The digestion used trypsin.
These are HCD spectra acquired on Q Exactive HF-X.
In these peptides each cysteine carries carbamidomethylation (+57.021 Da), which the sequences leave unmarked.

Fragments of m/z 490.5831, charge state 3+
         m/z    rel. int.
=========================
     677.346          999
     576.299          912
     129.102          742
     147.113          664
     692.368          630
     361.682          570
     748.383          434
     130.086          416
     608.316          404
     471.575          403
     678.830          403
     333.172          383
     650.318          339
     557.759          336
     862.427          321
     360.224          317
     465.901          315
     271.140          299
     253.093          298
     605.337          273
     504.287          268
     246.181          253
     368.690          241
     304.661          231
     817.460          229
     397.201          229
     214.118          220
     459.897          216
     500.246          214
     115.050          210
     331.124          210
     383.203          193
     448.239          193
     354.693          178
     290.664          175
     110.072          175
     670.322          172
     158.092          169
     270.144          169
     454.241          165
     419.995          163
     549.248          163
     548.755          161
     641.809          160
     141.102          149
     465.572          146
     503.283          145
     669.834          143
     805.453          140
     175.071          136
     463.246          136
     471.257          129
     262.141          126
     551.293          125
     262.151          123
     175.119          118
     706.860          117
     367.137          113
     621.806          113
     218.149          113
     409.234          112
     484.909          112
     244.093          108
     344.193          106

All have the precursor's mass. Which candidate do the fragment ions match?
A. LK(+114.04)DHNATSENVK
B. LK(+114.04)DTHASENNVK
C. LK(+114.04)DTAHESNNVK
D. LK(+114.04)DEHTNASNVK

A
In terms of matched b and y ions, the counts are 15 for A, 7 for B, 7 for C and 7 for D.

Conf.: confident
Interpreted peaks: 110.072 is immonium H, 129.102 is y1-H2O, 130.086 is y1-NH3, 147.113 is y1, 214.118 is internal-NV, 244.093 is internal-EN, 246.181 is y2, 253.093 is internal-DH, 304.661 is b4^2+, 331.124 is internal-SEN, 360.224 is y3, 361.682 is b5^2+, 367.137 is internal-DHN, 397.201 is b6^2+, 471.257 is b3, 484.909 is parent-NH3^3+, 500.246 is y9^2+, 548.755 is y10-H2O^2+, 549.248 is y10-NH3^2+, 557.759 is y10^2+, 576.299 is y5, 608.316 is b4, 670.322 is y11-NH3^2+, 677.346 is y6, 678.830 is y11^2+, 748.383 is y7, 862.427 is y8